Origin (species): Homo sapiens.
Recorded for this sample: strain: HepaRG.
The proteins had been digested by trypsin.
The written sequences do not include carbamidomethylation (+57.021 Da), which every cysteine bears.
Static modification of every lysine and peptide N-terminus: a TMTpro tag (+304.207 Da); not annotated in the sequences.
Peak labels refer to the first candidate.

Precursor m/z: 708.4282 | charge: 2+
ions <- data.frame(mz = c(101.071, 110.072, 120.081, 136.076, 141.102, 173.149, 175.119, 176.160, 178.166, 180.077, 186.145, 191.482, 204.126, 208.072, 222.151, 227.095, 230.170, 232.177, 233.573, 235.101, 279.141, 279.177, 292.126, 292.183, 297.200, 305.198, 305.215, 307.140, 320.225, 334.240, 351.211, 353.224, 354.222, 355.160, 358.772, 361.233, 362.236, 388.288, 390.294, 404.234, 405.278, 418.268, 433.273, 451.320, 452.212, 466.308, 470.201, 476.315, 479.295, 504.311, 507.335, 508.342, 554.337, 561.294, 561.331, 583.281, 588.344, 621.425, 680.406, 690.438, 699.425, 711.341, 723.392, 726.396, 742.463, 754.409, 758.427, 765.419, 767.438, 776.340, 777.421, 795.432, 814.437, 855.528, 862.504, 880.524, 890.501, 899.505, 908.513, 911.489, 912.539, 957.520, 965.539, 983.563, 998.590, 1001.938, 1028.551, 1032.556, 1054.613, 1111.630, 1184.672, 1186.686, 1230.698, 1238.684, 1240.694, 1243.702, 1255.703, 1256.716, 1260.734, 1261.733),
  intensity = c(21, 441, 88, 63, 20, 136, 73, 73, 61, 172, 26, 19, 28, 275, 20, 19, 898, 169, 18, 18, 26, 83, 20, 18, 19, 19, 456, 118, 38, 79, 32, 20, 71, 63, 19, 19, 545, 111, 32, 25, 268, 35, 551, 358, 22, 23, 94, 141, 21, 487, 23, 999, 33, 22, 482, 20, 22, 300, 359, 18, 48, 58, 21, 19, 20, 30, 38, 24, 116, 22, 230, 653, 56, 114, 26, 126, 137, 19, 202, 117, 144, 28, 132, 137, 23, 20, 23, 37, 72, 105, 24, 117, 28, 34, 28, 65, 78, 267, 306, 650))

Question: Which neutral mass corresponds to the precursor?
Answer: 1414.842 Da, calculated as (m/z − 1.00728) × 2.

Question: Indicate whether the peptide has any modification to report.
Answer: No, none to report.

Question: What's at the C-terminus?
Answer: K (lysine).

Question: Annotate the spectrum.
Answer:
- 451.320: y1 +K
- 508.342: y2 +G
- 621.425: y3 +I
- 855.528: y5 +FS
- 912.539: y6 +G
- 1054.613: y8 +AA
- 362.236: b1 +G
- 433.273: b2 +A
- 504.311: b3 +A
- 561.331: b4 +G
- 795.432: b6 +FS
- 908.513: b7 +I
- 965.539: b8 +G
- 777.421: b6-H2O
- 890.501: b7-H2O
- 334.240: a1
- 405.278: a2
- 476.315: a3
- 767.438: a6
- 880.524: a7
- 699.425: precursor-H2O++
- 120.081: F immonium
- 305.215: intact tag

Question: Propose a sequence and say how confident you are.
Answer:
#1 GAAGFSIGK, probability 0.99